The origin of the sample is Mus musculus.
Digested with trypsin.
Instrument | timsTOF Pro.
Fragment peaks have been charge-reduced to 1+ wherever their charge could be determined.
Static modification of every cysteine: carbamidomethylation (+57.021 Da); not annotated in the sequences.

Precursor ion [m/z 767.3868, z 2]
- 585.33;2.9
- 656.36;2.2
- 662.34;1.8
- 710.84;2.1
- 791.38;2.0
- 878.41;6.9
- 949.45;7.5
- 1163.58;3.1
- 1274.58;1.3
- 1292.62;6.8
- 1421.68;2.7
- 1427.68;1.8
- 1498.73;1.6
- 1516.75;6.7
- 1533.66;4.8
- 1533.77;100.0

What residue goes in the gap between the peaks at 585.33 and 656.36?
Gap of 71.03 observed, consistent with residue mass 71.04 for alanine (A).

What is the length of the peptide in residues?
Number of residues: 13.

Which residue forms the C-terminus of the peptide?
Lysine (K).

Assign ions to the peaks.
662.34,y6
791.38,y7
878.41,y8
949.45,y9
1163.58,y10
1292.62,y11
710.84,y12++
585.33,b4
656.36,b5
1274.58,b11
1533.77,precursor

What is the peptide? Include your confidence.
LQEK[hydroxyisobutyryl]ASESDAEIK
ID confidence: 90%
Could also be: none close

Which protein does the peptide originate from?
Cytospin-B (Specc1, Q5SXY1), residues 647 to 659.

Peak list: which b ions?
b4, b5 and b11.